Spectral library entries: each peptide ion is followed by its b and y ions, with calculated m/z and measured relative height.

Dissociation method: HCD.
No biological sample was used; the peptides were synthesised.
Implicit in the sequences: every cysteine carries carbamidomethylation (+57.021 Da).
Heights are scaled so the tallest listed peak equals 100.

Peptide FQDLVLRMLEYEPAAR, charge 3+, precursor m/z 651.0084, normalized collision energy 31
(838.445,100%) = y14^2+
(780.932,27%) = y13^2+
(414.246,25%) = y4
(724.390,23%) = y12^2+
(276.134,15%) = b2
(674.856,15%) = y11^2+
(706.352,12%) = y6
(391.161,10%) = b3
(835.394,8%) = y7
(618.314,5%) = y10^2+
(175.119,5%) = y1
(543.289,4%) = y5
(436.753,3%) = b7^2+
(1245.666,3%) = b10
(948.479,3%) = y8
(207.627,3%) = y4^2+
(1079.519,1%) = y9
(1003.539,1%) = b8
(504.245,1%) = b4
(502.273,1%) = b8^2+

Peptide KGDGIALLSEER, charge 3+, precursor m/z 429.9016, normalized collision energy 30
(520.236,100%) = y4
(633.320,52%) = y5
(542.293,51%) = b6
(655.377,48%) = b7
(304.162,22%) = y2
(471.256,19%) = b5
(433.204,14%) = y3
(175.119,12%) = y1
(746.404,8%) = y6
(358.172,3%) = b4
(768.461,3%) = b8
(817.441,2%) = y7
(260.622,1%) = y4^2+
(301.151,1%) = b3
(317.164,1%) = y5^2+
(186.124,1%) = b2

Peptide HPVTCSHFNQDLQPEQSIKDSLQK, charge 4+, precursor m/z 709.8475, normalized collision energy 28
(636.843,100%) = y11^2+
(662.280,83%) = b11^2+
(782.852,71%) = b13^2+
(718.822,55%) = b12^2+
(1272.679,49%) = y11
(147.113,47%) = y1
(235.119,47%) = b2
(900.441,41%) = y23^3+
(718.409,33%) = y6
(868.090,27%) = y22^3+
(590.314,26%) = y5
(918.525,25%) = y8
(604.767,24%) = b10^2+
(475.287,20%) = y4
(1046.584,20%) = y9
(835.068,18%) = y21^3+
(410.182,18%) = b7^2+
(959.929,16%) = b16^2+
(966.425,16%) = b8
(523.796,16%) = y9^2+
(1564.696,15%) = b13
(1080.468,12%) = b9
(897.426,12%) = b23^3+
(595.266,11%) = b5
(275.171,10%) = y2
(483.716,10%) = b8^2+

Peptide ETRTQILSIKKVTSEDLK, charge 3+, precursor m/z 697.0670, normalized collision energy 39
(147.113,100%) = y1
(260.197,60%) = y2
(929.505,34%) = b8
(616.305,32%) = b5
(729.389,30%) = b6
(692.346,27%) = y6
(791.415,26%) = y7
(1170.684,23%) = b10
(842.473,16%) = b7
(919.509,16%) = y8
(591.298,12%) = y5
(387.199,8%) = b3

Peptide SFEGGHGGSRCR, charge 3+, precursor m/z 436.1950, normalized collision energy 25
(536.739,100%) = y10^2+
(472.217,47%) = y9^2+
(235.108,12%) = b2
(610.273,4%) = y11^2+
(443.707,4%) = y8^2+
(415.196,1%) = y7^2+
(346.666,1%) = y6^2+
(364.150,1%) = b3
(175.119,1%) = y1
(615.252,1%) = b6
(692.326,1%) = y6
(335.150,1%) = y2
(365.151,1%) = b8^2+
(635.304,1%) = y5
(246.129,1%) = y3^2+

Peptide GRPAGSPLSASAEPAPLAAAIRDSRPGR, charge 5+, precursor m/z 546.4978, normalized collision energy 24
(516.630,100%) = y15^3+
(612.334,44%) = y18^3+
(312.167,30%) = b7^2+
(665.024,28%) = y20^3+
(774.442,24%) = y15^2+
(583.324,21%) = y17^3+
(368.709,20%) = b8^2+
(286.667,20%) = y5^2+
(559.645,18%) = y16^3+
(526.273,16%) = b6
(636.013,16%) = y19^3+
(412.225,12%) = b9^2+
(736.410,11%) = b8
(591.299,11%) = b13^2+
(491.259,10%) = b11^2+
(447.743,10%) = b10^2+
(460.600,9%) = y13^3+
(690.397,8%) = y13^2+
(439.241,7%) = b5
(526.778,5%) = b12^2+
(823.442,3%) = b9
(702.719,3%) = y21^3+
(838.963,2%) = y16^2+
(894.479,2%) = b10
(484.279,2%) = y14^3+
(514.291,2%) = y9^2+
(725.916,2%) = y14^2+
(585.329,2%) = y11^2+
(263.640,1%) = b6^2+
(623.326,1%) = b7
(681.376,1%) = b22^3+
(214.130,1%) = b2
(175.119,1%) = y1
(390.555,1%) = y11^3+